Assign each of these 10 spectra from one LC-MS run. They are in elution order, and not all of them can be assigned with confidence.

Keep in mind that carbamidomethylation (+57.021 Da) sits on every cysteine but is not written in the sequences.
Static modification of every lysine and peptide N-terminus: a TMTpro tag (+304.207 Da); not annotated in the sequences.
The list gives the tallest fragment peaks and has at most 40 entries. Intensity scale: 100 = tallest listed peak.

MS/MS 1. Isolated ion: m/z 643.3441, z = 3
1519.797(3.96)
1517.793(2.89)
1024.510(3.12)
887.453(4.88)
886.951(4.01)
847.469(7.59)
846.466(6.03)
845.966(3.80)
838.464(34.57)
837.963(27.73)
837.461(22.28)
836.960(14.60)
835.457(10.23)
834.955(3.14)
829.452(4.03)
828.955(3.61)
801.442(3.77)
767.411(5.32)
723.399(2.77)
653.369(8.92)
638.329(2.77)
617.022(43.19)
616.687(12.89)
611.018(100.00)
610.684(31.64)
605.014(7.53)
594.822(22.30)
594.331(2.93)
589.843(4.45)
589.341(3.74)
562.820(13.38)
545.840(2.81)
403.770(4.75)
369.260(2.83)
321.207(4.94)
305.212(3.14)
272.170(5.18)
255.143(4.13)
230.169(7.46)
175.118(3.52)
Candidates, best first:
  KS(ph)QENPGNLPR	almost certain, 98%
Peak identities:
175.12: y1
255.14: y2-NH3
272.17: y2
305.21: intact tag
369.26: b1++
403.77: b2-H3PO4++
589.34: b5-H3PO4++
589.84: b5-H3PO4++ isotope
610.68: precursor-H3PO4+++
638.33: b5++
653.37: y6
723.40: b8-H3PO4++
767.41: y7
1024.51: y9

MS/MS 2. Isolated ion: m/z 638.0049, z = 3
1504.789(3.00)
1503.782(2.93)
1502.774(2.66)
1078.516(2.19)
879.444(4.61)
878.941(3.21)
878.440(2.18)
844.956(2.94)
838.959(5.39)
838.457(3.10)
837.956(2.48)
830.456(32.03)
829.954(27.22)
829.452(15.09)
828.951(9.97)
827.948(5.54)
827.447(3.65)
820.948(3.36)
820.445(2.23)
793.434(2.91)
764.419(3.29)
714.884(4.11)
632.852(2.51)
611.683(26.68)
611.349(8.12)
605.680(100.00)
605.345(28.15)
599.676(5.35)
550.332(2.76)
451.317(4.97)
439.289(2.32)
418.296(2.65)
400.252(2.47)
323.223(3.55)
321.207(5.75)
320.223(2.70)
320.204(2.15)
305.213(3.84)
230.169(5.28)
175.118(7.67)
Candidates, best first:
  KAS(ph)EEEYVIR	more likely than not, 70%
Peak identities:
175.12: y1
305.21: intact tag
439.29: b3-H3PO4++
550.33: y4
605.35: precursor-H3PO4+++
632.85: b6-H3PO4++

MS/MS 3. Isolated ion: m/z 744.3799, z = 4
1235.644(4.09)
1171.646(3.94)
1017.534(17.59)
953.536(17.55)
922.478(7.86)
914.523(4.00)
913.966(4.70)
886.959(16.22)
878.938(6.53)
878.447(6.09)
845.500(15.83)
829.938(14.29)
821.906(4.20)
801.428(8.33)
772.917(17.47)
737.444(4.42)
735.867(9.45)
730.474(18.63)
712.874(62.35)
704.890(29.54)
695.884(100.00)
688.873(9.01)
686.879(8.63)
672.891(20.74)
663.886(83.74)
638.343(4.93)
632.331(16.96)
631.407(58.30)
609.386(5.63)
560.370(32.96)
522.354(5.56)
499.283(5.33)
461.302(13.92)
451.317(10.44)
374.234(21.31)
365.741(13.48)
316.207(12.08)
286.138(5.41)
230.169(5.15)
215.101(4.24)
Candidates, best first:
  GVVAVDSTANGGPALGS(ph)REDQSAK	highly likely, 90%
Peak identities:
286.14: internal AVD
451.32: y1
461.30: b2
522.35: y2
560.37: b3
609.39: y3
631.41: b4
632.33: y9-H3PO4++
688.87: y10-H3PO4++
730.47: b5
737.44: y4
772.92: y12-H3PO4++
801.43: y13-H3PO4++
821.91: y12++
829.94: y14-H3PO4++
845.50: b6
886.96: y15-H3PO4++
914.52: b7-H2O
922.48: y16-H3PO4++

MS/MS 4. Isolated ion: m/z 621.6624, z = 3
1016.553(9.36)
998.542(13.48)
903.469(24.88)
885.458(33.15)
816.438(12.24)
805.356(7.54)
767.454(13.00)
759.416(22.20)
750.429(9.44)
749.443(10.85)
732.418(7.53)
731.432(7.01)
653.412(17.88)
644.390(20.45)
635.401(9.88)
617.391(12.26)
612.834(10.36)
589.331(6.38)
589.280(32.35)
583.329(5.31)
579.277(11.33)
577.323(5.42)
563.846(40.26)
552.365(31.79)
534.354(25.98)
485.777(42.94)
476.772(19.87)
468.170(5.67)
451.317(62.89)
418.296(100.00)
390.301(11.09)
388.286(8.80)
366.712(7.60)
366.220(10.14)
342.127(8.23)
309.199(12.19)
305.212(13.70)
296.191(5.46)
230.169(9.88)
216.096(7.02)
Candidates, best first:
  IPEDGS(ph)LNTTK	highly likely, 95%
Peak identities:
216.10: internal NT
305.21: intact tag
342.13: internal PED
390.30: a1
418.30: b1
451.32: y1
534.35: y2-H2O
552.37: y2
635.40: y3-H2O
644.39: b3
653.41: y3
749.44: y4-H2O
750.43: y4-NH3
759.42: b4
767.45: y4
816.44: b5
885.46: b6-H3PO4
998.54: b7-H3PO4

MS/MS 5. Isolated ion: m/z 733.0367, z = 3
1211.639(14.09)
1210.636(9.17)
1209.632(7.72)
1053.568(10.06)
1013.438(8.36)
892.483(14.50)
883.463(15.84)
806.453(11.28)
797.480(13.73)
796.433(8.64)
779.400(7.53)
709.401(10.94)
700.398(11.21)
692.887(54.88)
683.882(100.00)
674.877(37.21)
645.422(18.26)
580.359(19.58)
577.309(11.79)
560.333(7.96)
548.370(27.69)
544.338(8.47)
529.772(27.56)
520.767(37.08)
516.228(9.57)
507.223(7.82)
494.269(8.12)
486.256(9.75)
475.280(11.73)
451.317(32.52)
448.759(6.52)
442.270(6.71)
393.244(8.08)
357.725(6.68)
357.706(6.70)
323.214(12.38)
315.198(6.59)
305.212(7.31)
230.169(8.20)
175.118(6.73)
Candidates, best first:
  AS(ph)VCQTIGISSEEK	highly likely, 85%
Peak identities:
305.21: intact tag
451.32: y1
544.34: b3-H3PO4
580.36: y2
709.40: y3
779.40: y4-NH3
796.43: y4
883.46: y5
1013.44: b6-H2O
1053.57: y7

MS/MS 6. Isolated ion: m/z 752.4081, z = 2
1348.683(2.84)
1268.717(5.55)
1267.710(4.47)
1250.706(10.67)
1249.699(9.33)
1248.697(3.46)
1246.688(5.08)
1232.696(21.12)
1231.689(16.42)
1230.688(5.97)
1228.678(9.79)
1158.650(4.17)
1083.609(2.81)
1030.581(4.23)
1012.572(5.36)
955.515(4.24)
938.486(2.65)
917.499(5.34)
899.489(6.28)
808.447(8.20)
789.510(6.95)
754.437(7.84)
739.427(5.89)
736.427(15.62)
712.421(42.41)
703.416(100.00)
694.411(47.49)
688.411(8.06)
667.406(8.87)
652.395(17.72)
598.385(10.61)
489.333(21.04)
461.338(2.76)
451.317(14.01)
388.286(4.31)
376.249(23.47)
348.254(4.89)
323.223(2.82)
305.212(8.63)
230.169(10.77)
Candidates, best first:
  AIYSS(ph)FK	almost certain, 98%
Peak identities:
305.21: intact tag
348.25: a1
376.25: b1
451.32: y1
461.34: a2
489.33: b2
598.39: y2
652.40: b3
667.41: y3-H3PO4
703.42: precursor-H3PO4++
739.43: b4
754.44: y4-H3PO4
808.45: b5-H3PO4
917.50: y5-H3PO4
955.52: b6-H3PO4
1030.58: y6-H3PO4

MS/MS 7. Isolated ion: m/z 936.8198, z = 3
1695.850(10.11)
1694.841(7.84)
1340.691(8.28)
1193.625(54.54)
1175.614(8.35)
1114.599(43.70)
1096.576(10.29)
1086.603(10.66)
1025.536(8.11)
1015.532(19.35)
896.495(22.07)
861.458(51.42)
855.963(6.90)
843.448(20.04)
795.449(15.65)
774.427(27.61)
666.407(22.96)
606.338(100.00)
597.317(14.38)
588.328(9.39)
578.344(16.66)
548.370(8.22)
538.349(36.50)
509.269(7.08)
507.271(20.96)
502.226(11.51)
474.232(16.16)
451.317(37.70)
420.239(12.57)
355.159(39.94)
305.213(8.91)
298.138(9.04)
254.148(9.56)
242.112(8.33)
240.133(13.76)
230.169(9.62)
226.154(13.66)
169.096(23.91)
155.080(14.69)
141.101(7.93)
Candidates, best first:
  DSVPASPGVPAADFPAETEQSK	almost certain, 99%
Peak identities:
141.10: internal PA-CO
155.08: internal PG
169.10: internal PA
240.13: internal PAA
242.11: internal SPG
254.15: internal PGV
298.14: internal PAE
305.21: intact tag
355.16: internal PAAD
420.24: b1
451.32: y1
502.23: internal PAADF
507.27: b2
509.27: internal PASPGV
538.35: y2
578.34: a3
588.33: b3-H2O
597.32: y8++
606.34: b3
666.41: y3
774.43: b5
795.45: y4
843.45: b6-H2O
861.46: b6
896.50: y5
1015.53: b8
1025.54: y6
1086.60: a9
1096.58: y7
1114.60: b9
1175.61: y8-H2O
1193.63: y8
1340.69: y9
1694.84: y13
1695.85: y13 isotope

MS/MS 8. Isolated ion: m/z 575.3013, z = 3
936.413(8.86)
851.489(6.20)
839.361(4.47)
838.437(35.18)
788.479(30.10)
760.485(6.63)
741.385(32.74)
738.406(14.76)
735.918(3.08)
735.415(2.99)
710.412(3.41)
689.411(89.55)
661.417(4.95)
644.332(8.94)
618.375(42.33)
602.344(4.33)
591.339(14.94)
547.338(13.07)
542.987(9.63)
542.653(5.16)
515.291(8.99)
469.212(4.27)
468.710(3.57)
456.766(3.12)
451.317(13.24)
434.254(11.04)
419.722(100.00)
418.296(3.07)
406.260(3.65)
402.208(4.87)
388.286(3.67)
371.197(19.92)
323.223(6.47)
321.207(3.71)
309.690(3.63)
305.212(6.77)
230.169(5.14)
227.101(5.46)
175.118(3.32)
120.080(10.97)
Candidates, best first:
  ELAAVPPELTGS(ph)R	about even, 55%
  ELAAVPPELT(ph)GSR	about even, 40%
Too few site-determining ions to place the modification firmly.
Peak identities (first sequence):
175.12: y1
227.10: internal PE
305.21: intact tag
371.20: y7-H3PO4++
402.21: y4-H3PO4
406.26: a1
419.72: y8-H3PO4++
434.25: b1
468.71: y8++
515.29: y5-H3PO4
547.34: b2
618.38: b3
644.33: y6-H3PO4
661.42: a4
689.41: b4
741.39: y7-H3PO4
760.49: a5
788.48: b5
838.44: y8-H3PO4
839.36: y7
936.41: y8

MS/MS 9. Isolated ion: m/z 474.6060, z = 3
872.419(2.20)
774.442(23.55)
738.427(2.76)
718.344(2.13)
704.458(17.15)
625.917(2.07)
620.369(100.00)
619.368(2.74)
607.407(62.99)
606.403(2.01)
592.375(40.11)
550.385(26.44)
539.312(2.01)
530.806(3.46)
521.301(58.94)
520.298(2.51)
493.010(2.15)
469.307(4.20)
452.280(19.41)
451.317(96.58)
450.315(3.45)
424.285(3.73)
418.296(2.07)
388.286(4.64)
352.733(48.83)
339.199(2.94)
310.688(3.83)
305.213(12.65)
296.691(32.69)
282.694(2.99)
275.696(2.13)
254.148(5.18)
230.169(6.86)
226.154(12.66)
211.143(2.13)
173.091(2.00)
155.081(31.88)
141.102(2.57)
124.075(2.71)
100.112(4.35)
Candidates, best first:
  FS(ph)VPGVK	almost certain, 98%
Peak identities:
155.08: internal PG
254.15: internal VPG
275.70: y2++
305.21: intact tag
352.73: y4++
424.29: a1
451.32: y1
452.28: b1
521.30: b2-H3PO4
550.39: y2
607.41: y3
620.37: b3-H3PO4
704.46: y4
718.34: b3
774.44: b5-H3PO4
872.42: b5

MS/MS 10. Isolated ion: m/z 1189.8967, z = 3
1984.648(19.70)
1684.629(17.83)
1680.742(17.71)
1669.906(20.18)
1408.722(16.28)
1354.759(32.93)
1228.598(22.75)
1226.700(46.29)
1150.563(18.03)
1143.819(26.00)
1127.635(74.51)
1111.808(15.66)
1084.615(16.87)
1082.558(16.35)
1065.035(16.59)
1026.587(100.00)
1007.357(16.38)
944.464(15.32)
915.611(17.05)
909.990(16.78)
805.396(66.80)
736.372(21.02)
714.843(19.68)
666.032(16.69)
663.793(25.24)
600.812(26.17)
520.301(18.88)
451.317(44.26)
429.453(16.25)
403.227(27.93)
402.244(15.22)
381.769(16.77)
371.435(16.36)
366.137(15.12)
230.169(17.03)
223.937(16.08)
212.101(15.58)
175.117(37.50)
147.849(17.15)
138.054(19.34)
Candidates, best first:
  GSASES(ph)PSAS(ph)VAEATTTDVQVTPTALLQLDR with an M+1 precursor	about even, 45%
  GSASES(ph)PS(ph)ASVAEATTTDVQVTPTALLQLDR with an M+1 precursor	less likely, 35%
Too few site-determining ions to place the modification firmly.
Peak identities (first sequence):
175.12: y1
403.23: y3
520.30: b3
736.37: b5
805.40: b6-H3PO4
1026.59: y9
1127.64: y10
1226.70: y11
1354.76: y12
1669.91: y15

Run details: Sample conditions: fraction: 6. For digestion, trypsin was used. Fragmentation = HCD.